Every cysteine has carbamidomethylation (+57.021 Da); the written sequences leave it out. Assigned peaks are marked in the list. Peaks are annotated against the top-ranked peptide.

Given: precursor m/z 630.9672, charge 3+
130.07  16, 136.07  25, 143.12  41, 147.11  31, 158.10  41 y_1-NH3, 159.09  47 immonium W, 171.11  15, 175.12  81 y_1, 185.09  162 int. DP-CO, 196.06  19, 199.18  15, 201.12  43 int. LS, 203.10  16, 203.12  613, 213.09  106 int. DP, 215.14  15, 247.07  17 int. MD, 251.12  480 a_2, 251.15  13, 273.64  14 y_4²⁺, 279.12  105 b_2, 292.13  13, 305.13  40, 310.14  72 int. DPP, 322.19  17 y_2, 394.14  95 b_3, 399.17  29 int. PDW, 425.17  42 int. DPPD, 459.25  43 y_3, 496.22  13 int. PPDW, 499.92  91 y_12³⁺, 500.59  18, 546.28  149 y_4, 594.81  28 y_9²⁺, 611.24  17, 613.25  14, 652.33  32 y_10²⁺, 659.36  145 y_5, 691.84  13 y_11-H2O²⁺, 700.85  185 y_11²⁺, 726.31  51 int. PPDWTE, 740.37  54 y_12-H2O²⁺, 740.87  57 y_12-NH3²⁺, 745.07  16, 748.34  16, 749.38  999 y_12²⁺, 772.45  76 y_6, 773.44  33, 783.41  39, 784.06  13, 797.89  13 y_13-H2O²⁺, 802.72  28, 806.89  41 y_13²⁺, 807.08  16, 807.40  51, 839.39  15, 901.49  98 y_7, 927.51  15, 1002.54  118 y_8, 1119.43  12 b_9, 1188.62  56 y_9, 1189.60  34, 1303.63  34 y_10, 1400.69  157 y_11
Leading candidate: FMDPPDWTEILSHFR
Confidence in the match: 0.99
Modified residues: none; Elemental formula: C88H123N21O24S; Theoretical neutral mass: 1889.8771 Da; Error: +1.4 ppm; Cleavages seen: 13 of 14; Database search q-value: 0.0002; Source protein: ATP-binding cassette sub-family E member 1 (PSYICH_LOCUS8465, A0A9P0CXC8)

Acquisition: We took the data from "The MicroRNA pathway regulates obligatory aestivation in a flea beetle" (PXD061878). Biological source: Psylliodes chrysocephalus. The sample: material: whole body, adult females (pool of 4). Cleaved with trypsin. The instrument was Q Exactive, and the fragmentation method was HCD.